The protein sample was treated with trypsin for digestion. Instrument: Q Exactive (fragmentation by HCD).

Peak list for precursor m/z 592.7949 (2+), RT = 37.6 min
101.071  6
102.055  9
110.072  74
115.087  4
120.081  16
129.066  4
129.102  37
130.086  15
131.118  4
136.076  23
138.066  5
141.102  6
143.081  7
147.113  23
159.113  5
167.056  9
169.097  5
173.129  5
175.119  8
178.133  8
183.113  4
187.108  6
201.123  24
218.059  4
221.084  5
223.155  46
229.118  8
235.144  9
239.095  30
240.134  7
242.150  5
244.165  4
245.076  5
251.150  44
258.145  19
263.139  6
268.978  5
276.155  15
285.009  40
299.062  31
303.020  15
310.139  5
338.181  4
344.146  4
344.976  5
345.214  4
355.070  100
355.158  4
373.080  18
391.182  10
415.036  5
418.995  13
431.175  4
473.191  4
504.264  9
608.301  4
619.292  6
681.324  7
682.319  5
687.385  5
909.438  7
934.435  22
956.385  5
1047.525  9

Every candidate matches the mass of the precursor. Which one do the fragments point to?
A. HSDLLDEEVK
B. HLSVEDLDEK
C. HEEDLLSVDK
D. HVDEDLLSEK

B, namely HLSVEDLDEK. b and y ions with a match: 5 for A, 11 for B, 2 for C and 5 for D.

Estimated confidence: high
Peak identities: immonium E at 102.055, immonium H at 110.072, y1-H2O at 129.102, y1-NH3 at 130.086, y1 at 147.113, a2 at 223.155, b2 at 251.150, y2-H2O at 258.145, y2 at 276.155, b3 at 338.181, internal VED at 344.146, y3 at 391.182, internal SVED at 431.175, internal EDLD at 473.191, y4 at 504.264, y5 at 619.292, b6 at 681.324, b8 at 909.438, y8 at 934.435, y9 at 1047.525